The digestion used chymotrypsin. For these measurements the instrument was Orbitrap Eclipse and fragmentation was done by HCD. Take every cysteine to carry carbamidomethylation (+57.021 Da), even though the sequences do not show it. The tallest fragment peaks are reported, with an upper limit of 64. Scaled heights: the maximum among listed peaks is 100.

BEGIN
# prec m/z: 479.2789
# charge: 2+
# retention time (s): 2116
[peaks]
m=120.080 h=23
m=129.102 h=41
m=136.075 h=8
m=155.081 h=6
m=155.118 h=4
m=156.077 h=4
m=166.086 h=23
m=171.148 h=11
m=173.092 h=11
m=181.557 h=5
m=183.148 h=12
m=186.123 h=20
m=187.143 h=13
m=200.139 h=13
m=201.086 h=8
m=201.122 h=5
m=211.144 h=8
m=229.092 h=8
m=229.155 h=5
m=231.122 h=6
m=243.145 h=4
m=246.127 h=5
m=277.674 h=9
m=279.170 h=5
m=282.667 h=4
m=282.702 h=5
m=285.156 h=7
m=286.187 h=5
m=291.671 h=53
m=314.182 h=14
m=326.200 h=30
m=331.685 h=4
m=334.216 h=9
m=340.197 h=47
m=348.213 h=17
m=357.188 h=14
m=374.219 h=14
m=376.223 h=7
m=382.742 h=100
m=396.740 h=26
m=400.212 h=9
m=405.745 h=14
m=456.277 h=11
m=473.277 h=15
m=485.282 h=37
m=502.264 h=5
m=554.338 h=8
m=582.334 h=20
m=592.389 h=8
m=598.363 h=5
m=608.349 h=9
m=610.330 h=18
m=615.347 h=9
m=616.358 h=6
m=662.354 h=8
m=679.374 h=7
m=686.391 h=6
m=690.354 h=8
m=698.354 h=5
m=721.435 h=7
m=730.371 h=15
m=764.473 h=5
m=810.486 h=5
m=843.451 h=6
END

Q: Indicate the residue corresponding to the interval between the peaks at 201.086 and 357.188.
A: Delta = 156.102; match: arginine (R) (residue mass 156.101).

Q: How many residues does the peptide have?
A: Its length is 8 residues.

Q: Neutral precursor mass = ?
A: 956.543 Da, the result of (m/z minus 1.00728) times 2.

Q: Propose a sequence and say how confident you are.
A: AERKPPLF [almost certain]

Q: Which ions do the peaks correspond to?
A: 166.09 = y_1, 279.17 = y_2, 376.22 = y_3, 473.28 = y_4, 201.09 = b_2, 357.19 = b_3, 485.28 = b_4, 243.15 = b_4 2+, 582.33 = b_5, 291.67 = b_5 2+, 340.20 = b_6 2+, 396.74 = b_7 2+, 282.67 = b_5-H2O 2+, 331.69 = b_6-NH3 2+, 173.09 = a_2, 554.34 = a_5, 120.08 = imm. F

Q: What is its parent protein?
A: Serine/threonine-protein kinase TAO1 (TAOK1, Q7L7X3), residues 219 to 226; number of other genes with the same peptide: 2.

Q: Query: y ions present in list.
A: y1, y2, y3 and y4.